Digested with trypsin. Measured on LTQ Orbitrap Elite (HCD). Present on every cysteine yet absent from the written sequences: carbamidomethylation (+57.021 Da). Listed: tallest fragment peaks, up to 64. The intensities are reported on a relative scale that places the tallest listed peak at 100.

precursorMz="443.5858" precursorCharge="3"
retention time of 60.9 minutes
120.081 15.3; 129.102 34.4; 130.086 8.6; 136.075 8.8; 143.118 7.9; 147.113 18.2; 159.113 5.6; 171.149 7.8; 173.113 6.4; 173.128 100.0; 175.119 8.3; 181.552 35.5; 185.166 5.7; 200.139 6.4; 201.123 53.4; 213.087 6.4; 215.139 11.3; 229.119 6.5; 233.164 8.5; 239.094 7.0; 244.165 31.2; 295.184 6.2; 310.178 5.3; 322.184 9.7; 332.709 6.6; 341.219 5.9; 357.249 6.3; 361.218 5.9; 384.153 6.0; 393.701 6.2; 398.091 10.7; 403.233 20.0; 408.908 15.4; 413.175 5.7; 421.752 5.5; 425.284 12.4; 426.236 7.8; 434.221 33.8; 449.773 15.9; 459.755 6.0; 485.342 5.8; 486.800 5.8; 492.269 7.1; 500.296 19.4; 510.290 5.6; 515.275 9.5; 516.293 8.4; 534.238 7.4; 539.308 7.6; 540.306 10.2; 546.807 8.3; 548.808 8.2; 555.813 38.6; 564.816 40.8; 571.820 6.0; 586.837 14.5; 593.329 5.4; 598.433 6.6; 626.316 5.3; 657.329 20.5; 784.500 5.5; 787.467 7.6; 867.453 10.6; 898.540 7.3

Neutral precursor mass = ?
Using (m/z − 1.00728) × 3, the mass is 1327.736 Da.

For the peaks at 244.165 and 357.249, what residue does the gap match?
The gap amounts to 113.084; the matching residue is leucine or isoleucine (L/I) at residue mass 113.084.

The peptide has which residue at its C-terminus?
Lysine, i.e. K.

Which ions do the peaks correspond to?
y1 = 147.11; y2 = 244.17; y3 = 357.25; y4 = 485.34; y5 = 598.43; y7 = 784.50; y8 = 898.54; y8²⁺ = 449.77; y9²⁺ = 500.30; y10²⁺ = 564.82; b2 = 201.12; y1-H2O = 129.10; y1-NH3 = 130.09; y10-H2O²⁺ = 555.81; a2 = 173.13

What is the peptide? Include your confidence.
SLETNGEIKLPK
Probability correct: 99%

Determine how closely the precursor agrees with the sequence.
That is an error of +0.6 ppm, since the calculated m/z is 443.5855.